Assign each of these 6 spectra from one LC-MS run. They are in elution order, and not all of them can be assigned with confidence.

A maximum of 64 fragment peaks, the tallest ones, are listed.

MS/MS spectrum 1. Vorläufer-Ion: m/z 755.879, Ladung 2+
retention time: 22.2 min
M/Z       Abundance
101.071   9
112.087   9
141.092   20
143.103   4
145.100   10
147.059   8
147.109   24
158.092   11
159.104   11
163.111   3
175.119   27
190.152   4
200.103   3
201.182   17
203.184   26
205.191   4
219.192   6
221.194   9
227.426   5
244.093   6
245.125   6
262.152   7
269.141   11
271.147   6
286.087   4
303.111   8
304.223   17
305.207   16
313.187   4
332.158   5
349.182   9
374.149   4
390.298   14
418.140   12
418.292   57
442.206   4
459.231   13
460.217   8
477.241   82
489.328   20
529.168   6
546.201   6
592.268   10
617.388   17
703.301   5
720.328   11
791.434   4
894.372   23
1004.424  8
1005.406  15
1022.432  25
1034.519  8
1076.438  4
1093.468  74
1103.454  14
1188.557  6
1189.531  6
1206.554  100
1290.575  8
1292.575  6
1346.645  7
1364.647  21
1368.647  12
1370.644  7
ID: [+304.2054]-LAQC[+71.0371]QDQSSR, probability 90%
Mods: an iTRAQ 8-plex tag on the N-terminus and propionamide on C4
Calculated monoisotopic mass: 1509.7512 Da
Share of listed intensity explained: 56%
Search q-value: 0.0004
Peak annotations:
- y1, 175.119
- y2, 262.152
- y3, 349.182
- y4, 477.241
- y5, 592.268
- y6, 720.328
- y7, 894.372
- y8, 1022.432
- y9, 1093.468
- b1, 418.292
- b2, 489.328
- b3, 617.388
- b4, 791.434
- b6, 1034.519
- y1-NH3, 158.092
- y2-NH3, 245.125
- y3-NH3, 332.158
- y4-H2O, 459.231
- y4-NH3, 460.217
- y6-NH3, 703.301
- y8-H2O, 1004.424
- y8-NH3, 1005.406
- y9-NH3, 1076.438
- a1, 390.298
- int AQ, 200.103
- int QD, 244.093
- int QC[+71.0371], 303.111
- int AQC[+71.0371], 374.149
- int C[+71.0371]QD, 418.140
- int QC[+71.0371]QD, 546.201
- Q immonium, 101.071
- R-NH3 immonium, 112.087

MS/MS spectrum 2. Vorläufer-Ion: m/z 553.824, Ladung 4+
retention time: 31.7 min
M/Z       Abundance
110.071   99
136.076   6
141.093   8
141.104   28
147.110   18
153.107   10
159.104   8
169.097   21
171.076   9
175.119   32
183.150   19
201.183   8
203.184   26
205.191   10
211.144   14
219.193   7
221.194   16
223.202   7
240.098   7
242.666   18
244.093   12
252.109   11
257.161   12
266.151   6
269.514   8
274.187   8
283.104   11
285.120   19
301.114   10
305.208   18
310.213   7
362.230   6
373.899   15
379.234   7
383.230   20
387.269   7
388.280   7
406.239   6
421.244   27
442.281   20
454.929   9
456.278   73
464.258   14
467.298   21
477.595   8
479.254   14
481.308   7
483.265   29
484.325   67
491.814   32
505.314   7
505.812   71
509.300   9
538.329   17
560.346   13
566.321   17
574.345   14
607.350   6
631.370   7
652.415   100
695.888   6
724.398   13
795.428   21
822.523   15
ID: [+304.2054]-C[+71.0371]K[+304.2054]VHNEGLPAPIVR, probability 90%
Mods: an iTRAQ 8-plex tag on the N-terminus, propionamide on C1 and an iTRAQ 8-plex tag on K2
Calculated monoisotopic mass: 2211.2772 Da
Share of listed intensity explained: 67%
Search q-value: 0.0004
Peak annotations:
- y1, 175.119
- y2, 274.187
- y3, 387.269
- y4, 484.325
- y4 2+, 242.666
- y6, 652.415
- y8, 822.523
- b1, 479.254
- b2 2+, 456.278
- b3 2+, 505.812
- b4 2+, 574.345
- b4 3+, 383.230
- b5 2+, 631.370
- b5 3+, 421.244
- b6 2+, 695.888
- b6 3+, 464.258
- b7 2+, 724.398
- b7 3+, 483.265
- y2-NH3, 257.161
- y4-NH3, 467.298
- y5-NH3, 538.329
- int PA, 169.097
- int LP-CO, 183.150
- int LP, 211.144
- int NE, 244.093
- int HN, 252.109
- int PAP, 266.151
- int NEG-H2O, 283.104
- int NEG, 301.114
- int PIV, 310.213
- int LPAP, 379.234
- H immonium, 110.071

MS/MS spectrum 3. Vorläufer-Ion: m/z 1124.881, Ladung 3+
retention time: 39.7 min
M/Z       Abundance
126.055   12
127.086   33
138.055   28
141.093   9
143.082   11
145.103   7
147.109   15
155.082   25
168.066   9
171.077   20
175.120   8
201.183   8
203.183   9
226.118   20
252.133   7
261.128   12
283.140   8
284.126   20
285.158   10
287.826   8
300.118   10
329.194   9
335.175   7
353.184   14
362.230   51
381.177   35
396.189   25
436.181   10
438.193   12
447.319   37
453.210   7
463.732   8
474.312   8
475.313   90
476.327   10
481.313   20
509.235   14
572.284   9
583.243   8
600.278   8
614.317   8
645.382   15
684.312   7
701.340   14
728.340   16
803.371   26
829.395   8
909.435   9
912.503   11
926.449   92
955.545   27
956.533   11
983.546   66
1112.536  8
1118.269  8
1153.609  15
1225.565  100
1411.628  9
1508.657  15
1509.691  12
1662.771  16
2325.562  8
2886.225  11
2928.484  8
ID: [+304.2054]-GLP[+15.9949]GPP[+15.9949]GAP[+15.9949]GPQGFQGPPGEP[+15.9949]GEPGASGPMGPR, probability 70%
Peak annotations:
- y1, 175.120
- y3, 329.194
- y6, 614.317
- y7, 701.340
- y9, 829.395
- y10, 926.449
- y10 2+, 463.732
- y12, 1112.536
- y13, 1225.565
- y15, 1411.628
- y16, 1508.657
- y17 2+, 803.371
- y18, 1662.771
- b1, 362.230
- b2, 475.313
- b4, 645.382
- b7, 912.503
- b8, 983.546
- b10, 1153.609
- y7-NH3, 684.312
- y10-NH3, 909.435
- a2, 447.319
- int GP-CO, 127.086
- int P[+15.9949]G-CO, 143.082
- int GP, 155.082
- int P[+15.9949]G, 171.077
- int PQ, 226.118
- int GPP, 252.133
- int GPQ, 283.140
- int PGE, 284.126
- int GEP[+15.9949], 300.118
- int P[+15.9949]GPP[+15.9949], 381.177
- int P[+15.9949]GPQ, 396.189
- int P[+15.9949]GPQG, 453.210
- int P[+15.9949]GPP[+15.9949]GA, 509.235
- int P[+15.9949]GPQGF, 600.278

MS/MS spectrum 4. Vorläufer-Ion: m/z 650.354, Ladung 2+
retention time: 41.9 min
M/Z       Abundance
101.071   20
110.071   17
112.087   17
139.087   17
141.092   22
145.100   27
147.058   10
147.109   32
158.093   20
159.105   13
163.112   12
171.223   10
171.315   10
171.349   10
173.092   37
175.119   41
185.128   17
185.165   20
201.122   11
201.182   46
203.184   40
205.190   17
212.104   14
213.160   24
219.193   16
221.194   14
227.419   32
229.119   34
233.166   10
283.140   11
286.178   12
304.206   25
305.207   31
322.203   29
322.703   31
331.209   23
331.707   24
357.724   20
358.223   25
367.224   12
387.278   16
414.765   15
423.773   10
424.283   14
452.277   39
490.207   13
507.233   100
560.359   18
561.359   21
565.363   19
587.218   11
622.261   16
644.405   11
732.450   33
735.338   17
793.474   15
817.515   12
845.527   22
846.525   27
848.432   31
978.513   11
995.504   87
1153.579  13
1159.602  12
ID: [+304.2054]-FLLDC[+71.0371]GTR, probability 70%
Peak annotations:
- y1, 175.119
- y4, 507.233
- y5, 622.261
- y6, 735.338
- y7, 848.432
- b1, 452.277
- b2, 565.363
- b4, 793.474
- y1-NH3, 158.093
- y4-NH3, 490.207
- a1, 424.283
- R-NH3 immonium, 112.087

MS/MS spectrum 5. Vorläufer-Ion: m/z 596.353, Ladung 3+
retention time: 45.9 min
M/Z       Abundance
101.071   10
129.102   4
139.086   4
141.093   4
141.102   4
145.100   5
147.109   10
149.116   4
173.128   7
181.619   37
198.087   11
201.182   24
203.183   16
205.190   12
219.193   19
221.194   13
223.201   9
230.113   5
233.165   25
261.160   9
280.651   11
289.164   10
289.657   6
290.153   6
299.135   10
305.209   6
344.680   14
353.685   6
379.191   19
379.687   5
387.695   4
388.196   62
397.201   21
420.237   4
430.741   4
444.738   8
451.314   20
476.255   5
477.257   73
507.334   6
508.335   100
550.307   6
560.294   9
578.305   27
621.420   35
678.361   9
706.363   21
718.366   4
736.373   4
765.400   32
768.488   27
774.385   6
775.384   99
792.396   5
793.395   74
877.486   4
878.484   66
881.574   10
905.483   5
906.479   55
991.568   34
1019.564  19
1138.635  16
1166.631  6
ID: [+304.2054]-D[+57.0215]TQSIIFLGK[+304.2054], probability 75%
Peak annotations:
- y1, 451.314
- y2, 508.335
- y3, 621.420
- y4, 768.488
- y5, 881.574
- b1, 477.257
- b2, 578.305
- b3, 706.363
- b4, 793.395
- b5, 906.479
- b6, 1019.564
- b7, 1166.631
- b2-H2O, 560.294
- b4-H2O, 775.384
- a2, 550.307
- a4, 765.400
- a5, 878.484
- a6, 991.568
- a7, 1138.635
- int TQ, 230.113
- int IF-CO, 233.165
- int IF, 261.160
- Q immonium, 101.071
- tag ion, 305.209

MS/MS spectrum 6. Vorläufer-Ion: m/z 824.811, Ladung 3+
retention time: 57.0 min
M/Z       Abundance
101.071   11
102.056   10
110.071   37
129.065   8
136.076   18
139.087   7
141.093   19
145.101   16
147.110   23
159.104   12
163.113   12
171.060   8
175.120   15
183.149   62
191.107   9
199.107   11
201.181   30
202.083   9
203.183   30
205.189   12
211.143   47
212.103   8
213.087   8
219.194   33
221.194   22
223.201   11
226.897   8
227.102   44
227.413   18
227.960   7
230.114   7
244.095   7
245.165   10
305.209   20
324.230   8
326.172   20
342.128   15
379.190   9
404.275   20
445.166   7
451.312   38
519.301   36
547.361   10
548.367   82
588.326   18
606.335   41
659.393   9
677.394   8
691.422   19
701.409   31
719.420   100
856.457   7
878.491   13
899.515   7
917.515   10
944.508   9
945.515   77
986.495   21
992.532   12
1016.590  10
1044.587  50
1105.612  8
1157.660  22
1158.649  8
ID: [+304.2054]-VN[+0.9840]SLPEVLPILNSNEPK[+304.2054], probability 99%
Mods: an iTRAQ 8-plex tag on the N-terminus, deamidation on N2 and an iTRAQ 8-plex tag on K17
Calculated monoisotopic mass: 2471.4097 Da
Share of listed intensity explained: 60%
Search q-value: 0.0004
Peak annotations:
- y1, 451.312
- y2, 548.367
- y5, 878.491
- y6, 992.532
- y7, 1105.612
- b1, 404.275
- b2, 519.301
- b3, 606.335
- b4, 719.420
- b6, 945.515
- b7, 1044.587
- b8, 1157.660
- y3-H2O, 659.393
- b3-H2O, 588.326
- b4-H2O, 701.409
- a4, 691.422
- a6, 917.515
- a7, 1016.590
- int LP-CO, 183.149
- int PE-CO, 199.107
- int NS, 202.083
- int LP, 211.143
- int PE, 227.102
- int NSNE, 445.166
- E immonium, 102.056
- tag ion, 305.209

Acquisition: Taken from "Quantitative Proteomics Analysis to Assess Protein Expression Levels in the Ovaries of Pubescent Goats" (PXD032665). Sample: Capra hircus. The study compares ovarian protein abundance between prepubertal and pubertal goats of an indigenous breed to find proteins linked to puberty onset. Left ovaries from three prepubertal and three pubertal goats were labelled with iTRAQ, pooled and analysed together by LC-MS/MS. The sample: strain: Anhui white goat; material: ovary; itraq mix: prepubertal and pubertal ovaries. Protease used: trypsin. The mass spectrometer used for acquisition was Q Exactive HF.